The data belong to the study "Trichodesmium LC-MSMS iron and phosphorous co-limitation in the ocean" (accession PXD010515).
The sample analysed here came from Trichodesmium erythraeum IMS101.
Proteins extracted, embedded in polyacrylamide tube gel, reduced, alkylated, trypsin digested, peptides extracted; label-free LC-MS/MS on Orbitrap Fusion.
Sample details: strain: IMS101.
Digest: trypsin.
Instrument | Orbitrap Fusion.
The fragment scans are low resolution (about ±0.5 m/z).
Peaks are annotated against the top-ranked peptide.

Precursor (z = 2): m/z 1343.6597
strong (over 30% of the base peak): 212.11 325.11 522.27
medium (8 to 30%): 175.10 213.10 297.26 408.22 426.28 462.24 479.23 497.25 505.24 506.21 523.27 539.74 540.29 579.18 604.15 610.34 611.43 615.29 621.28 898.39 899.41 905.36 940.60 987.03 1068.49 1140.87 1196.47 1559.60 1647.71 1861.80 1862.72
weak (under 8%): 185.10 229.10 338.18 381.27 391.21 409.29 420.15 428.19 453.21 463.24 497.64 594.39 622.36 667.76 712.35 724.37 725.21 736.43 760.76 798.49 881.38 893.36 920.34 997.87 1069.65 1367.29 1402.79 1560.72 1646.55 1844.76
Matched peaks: 175.10 [y1]; 338.18 [y2]; 408.22 [y3-NH3]; 409.29 [y3-NH3 13C]; 505.24 [y4-NH3]; 522.27 [y4]; 540.29 [b5]; 621.28 [y5]; 622.36 [y5 13C]; 712.35 [b7]; 881.38 [y7-NH3]; 898.39 [y7]; 1068.49 [y9]; 1069.65 [y9 13C]; 1196.47 [y10]; 1559.60 [y13]; 1560.72 [y13 13C]; 1647.71 [a16]; 1844.76 [y16-NH3]; 1861.80 [y16]; 1862.72 [y16 13C]
Suggested sequence: SQPNITAINTSTDFQGLYNVPSYR
Confidence: 0.98
Close rivals: -
PTMs: none
Formula: C118H180N32O40
Calculated monoisotopic mass: 2685.3035 Da
Precursor error: +0.5 ppm
Matched intensity: 39%
Cleavages seen: 11 of 23
Taxon: Trichodesmium erythraeum
Neutral mass: 2685.305 Da
Order taken from the database: S1-I5, T6-A7, N9-S11, T12-F14, G16-L17, Y18-N19, P21-S22